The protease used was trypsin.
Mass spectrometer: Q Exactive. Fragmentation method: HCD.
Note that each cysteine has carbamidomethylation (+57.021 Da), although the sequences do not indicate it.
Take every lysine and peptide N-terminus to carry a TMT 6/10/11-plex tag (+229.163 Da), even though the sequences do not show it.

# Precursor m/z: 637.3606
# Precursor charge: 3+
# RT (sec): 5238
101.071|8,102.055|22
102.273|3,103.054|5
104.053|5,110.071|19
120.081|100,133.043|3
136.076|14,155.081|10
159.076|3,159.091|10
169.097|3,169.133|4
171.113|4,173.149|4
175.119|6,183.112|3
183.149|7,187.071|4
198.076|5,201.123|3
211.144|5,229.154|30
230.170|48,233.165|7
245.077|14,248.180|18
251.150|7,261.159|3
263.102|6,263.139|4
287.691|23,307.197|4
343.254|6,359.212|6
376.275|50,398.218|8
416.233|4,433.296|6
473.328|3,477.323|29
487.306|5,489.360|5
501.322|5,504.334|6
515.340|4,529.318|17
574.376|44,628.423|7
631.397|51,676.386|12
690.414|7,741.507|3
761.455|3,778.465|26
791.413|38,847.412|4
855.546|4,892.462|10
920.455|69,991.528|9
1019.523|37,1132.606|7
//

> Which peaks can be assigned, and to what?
{"376.275": "y1", "477.323": "y2", "574.376": "y3", "287.691": "y3²⁺", "631.397": "y4", "778.465": "y5", "359.212": "b1", "416.233": "b2", "529.318": "b3", "676.386": "b4", "791.413": "b5", "920.455": "b6", "1019.523": "b7", "1132.606": "b8", "307.197": "y4-H2O²⁺", "501.322": "a3", "892.462": "a6", "991.528": "a7", "155.081": "internal GP", "171.113": "internal GL", "233.165": "internal LF-CO", "245.077": "internal DE", "261.159": "internal LF", "263.102": "internal FD", "102.055": "imm(E)", "120.081": "imm(F)", "230.170": "intact tag"}

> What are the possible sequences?
EGLFDEVIFGPTK
Certainty: near certain